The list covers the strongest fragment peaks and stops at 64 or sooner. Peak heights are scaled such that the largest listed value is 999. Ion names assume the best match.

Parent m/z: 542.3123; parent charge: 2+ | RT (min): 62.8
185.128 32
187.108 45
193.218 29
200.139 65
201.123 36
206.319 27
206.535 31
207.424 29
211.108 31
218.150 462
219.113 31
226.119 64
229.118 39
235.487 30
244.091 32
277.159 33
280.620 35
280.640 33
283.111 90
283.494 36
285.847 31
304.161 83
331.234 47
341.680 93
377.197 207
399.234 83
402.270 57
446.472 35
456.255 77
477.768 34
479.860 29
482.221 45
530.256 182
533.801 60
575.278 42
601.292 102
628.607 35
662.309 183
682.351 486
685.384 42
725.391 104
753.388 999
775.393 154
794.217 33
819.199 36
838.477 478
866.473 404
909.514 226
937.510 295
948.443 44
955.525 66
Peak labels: 185.13 (int. AI) | 200.14 (y2-H2O+) | 201.12 (y2-NH3+) | 218.15 (y2+) | 277.16 (b5++) | 331.23 (y3+) | 341.68 (b6++) | 377.20 (b7++) | 399.23 (b3+) | 402.27 (y4+) | 456.26 (b4+) | 533.80 (precursor-NH3++) | 682.35 (b6+) | 685.38 (y7+) | 725.39 (a7+) | 753.39 (b7+) | 838.48 (a8+) | 866.47 (b8+) | 909.51 (a9+) | 937.51 (b9+)
Likeliest peptide: RIEGPEAIAK
Match probability: 0.99
Modified residues: none | Cleavages seen: 7 of 9 | Source protein: Pyridoxal phosphate biosynthetic protein PdxA (pdxA, Q8KEU1) | Precursor neutral mass: 1082.610 Da

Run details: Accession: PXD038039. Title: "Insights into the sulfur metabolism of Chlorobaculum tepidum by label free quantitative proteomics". Origin (species): Chlorobaculum tepidum TLS. The sample: material: whole cell lysate; time: 20 hours post incubation. Proteins were digested with trypsin. Acquired with HCD fragmentation.